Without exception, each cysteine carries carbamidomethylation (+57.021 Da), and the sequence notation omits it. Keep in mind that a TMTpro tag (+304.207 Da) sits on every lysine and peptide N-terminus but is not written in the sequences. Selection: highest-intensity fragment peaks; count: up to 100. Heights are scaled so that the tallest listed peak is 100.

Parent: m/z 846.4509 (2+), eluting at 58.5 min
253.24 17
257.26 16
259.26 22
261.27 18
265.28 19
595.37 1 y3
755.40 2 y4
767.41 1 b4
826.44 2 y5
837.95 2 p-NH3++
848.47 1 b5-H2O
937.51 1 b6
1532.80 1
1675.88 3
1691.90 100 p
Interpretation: NGQYVACGSK
Conf.: 90%
Close rivals: none close
Mods: only the fixed ones; Chemical formula: C60[13C]14H120N16[15N]4O22S; Matched intensity: 53%; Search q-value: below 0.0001; Measured neutral mass: 1690.887 Da; Residues whose order the peaks leave open: N1-Y4, G8-K10

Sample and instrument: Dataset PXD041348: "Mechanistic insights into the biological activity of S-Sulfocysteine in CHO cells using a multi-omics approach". Sample organism: Cricetulus griseus. Sample conditions: run type: fraction series; strain: CHO-K1 GS; material: cells; extract: tryptic peptides, high pH reversed-phase fraction; fraction: fraction 3. Protease for the digest: trypsin. The measurements were made on timsTOF Pro.